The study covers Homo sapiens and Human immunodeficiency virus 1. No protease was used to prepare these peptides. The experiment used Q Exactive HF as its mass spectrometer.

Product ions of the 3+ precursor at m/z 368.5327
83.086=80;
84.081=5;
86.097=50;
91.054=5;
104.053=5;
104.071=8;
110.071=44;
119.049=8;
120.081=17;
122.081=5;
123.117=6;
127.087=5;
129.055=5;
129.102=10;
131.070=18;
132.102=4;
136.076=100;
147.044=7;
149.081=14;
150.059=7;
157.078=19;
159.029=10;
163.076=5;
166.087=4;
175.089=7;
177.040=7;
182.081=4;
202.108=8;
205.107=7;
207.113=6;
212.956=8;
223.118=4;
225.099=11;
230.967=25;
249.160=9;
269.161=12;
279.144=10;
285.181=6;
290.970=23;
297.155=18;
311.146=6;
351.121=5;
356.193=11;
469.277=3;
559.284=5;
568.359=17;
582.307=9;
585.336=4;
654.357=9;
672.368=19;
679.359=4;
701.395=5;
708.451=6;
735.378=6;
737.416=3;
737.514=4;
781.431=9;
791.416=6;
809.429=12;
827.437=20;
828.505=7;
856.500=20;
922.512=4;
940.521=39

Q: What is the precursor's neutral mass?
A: It is 1102.576 Da, since (m/z − 1.00728) × 3 gives that value.

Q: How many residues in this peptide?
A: Number of residues: 9.

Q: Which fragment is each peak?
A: y1 +L = 132.102 | y2 +H = 269.161 | y3 +S = 356.193 | y4 +L = 469.277 | y7 +RDS = 827.437 | y8 +L = 940.521 | y7-18 = 809.429 | y8-18 = 922.512 | a2 = 249.160 | imm(L/I) = 86.097 | imm(H) = 110.071 | imm(Y) = 136.076

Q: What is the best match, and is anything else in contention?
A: YLRDSLSHL 99%

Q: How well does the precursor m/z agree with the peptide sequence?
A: The computed m/z is 368.5330; the error is therefore -0.8 ppm.

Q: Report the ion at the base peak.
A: At m/z 136.076: imm(Y), corresponding to the immonium ion of tyrosine.

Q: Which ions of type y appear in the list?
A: y1, y2, y3, y4, y7 and y8.